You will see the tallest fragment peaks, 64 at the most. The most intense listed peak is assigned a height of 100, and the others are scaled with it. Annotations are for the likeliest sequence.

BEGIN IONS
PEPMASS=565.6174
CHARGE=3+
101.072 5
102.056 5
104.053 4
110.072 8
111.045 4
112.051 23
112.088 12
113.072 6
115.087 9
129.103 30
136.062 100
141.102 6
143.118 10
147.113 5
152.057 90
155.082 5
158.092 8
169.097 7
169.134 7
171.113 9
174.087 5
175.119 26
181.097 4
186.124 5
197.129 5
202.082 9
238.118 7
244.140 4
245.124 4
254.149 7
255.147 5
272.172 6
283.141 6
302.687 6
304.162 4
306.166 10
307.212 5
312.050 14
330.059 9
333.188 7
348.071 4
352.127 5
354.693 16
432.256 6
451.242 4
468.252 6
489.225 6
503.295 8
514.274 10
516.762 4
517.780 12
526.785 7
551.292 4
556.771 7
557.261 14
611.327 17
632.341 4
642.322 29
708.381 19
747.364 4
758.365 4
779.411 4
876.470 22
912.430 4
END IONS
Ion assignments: y1 +R 175.12, y4 +PQN 514.27, y5 +P 611.33, y5 2+ 306.17, y6 +P 708.38, y6 2+ 354.69, y7 +A 779.41, y8 +P 876.47, b2 +VA 171.11, b3 +T(ph) 352.13, y1-NH3 158.09, b3-H3PO4 254.15, a2 143.12, internal PGQ 283.14, imm. Q 101.07, imm. R-NH3 112.09
Ranked matches:
1. VAT(ph)PGQGKPAPPPQNR | 99%
Elemental formula: C70H116N23O24P
Explained intensity: 25%
Protein match: HECT-type E3 ubiquitin transferase (NCU09866, V5IM79)
Organism: Neurospora crassa
Observed mass: 1693.830 Da

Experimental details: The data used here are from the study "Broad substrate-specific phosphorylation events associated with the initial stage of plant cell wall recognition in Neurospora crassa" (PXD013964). Material from Neurospora crassa was analysed. Recorded for this sample: strain: FGSC 2489; genotype: wild type; medium: Vogel's salts, pre-grown on 2% sucrose; treatment: D-glucose; dose: 2 mM; time: 2 minute; extract: IMAC phosphopeptide enrichment. Enzyme used for proteolysis: trypsin. For these measurements the instrument was Q Exactive.